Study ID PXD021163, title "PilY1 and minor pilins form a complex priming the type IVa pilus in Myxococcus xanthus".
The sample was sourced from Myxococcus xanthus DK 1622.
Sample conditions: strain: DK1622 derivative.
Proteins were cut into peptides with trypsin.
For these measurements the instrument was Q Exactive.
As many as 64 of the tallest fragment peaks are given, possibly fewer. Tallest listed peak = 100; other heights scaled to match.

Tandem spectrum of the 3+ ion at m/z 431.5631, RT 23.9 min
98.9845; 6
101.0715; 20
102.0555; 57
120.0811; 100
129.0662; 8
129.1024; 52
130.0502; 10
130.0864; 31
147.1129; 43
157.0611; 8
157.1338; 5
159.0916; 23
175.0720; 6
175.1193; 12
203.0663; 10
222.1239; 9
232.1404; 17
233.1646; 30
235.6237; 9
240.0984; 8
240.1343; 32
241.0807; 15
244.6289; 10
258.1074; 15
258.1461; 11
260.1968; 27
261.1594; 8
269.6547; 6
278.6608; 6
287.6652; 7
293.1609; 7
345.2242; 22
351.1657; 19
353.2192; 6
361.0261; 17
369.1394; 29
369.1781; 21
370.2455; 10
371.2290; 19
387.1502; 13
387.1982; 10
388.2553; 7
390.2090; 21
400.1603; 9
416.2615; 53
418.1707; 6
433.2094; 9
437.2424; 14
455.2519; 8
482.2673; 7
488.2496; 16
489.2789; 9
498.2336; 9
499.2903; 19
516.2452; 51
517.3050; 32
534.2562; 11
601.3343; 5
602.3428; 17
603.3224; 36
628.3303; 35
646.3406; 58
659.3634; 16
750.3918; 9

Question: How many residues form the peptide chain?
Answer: Number of residues: 10.

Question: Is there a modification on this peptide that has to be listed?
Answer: Negative.

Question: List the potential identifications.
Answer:
  EKEFLEEQLK (confidence 99%)

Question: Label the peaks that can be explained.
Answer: 101.0715 Imm-Q, 102.0555 a1, 120.0811 Imm-F, 129.1024 y1-H2O, 130.0864 y1-NH3, 147.1129 y1, 233.1646 int FL-CO, 240.0984 int EQ-H2O, 240.1343 b2-H2O, 258.1074 int EQ, 258.1461 b2, 260.1968 y2, 261.1594 int FL, 369.1394 int EEQ-H2O, 369.1781 b3-H2O, 370.2455 y3-H2O, 371.2290 y3-NH3, 387.1502 int EEQ, 388.2553 y3, 499.2903 y4-H2O, 516.2452 b4-H2O, 534.2562 b4, 628.3303 y5-H2O, 646.3406 y5